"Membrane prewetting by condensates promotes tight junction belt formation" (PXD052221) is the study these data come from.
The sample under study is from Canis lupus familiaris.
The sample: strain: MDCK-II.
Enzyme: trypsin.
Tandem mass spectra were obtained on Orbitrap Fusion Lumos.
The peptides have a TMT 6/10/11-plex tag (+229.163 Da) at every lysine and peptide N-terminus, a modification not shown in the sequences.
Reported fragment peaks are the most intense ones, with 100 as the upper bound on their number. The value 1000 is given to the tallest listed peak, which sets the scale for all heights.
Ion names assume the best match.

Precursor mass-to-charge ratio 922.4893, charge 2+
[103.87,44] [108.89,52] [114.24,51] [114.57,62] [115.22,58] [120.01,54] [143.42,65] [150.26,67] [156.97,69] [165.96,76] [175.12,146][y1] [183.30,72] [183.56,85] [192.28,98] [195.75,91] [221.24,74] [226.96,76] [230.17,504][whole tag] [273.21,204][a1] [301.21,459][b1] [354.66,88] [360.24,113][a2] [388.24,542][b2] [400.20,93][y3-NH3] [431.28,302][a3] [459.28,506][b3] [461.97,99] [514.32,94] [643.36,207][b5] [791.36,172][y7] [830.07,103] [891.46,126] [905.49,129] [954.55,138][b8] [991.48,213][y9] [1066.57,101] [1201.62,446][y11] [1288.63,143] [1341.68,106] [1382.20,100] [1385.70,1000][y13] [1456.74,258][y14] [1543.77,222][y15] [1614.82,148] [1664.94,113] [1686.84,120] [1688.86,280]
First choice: ASAPSPLTVGTSENQR
ID confidence: firm, 99%
PTMs: only the fixed ones
Molecular formula: C74[13C]4H131N22[15N]O28
Source protein: 5'-(N(7)-methylguanosine 5'-triphospho)-[mRNA] hydrolase (DCP1A, A0A8P0NAV0)
Organism: Canis lupus
Observed mass: 1842.964 Da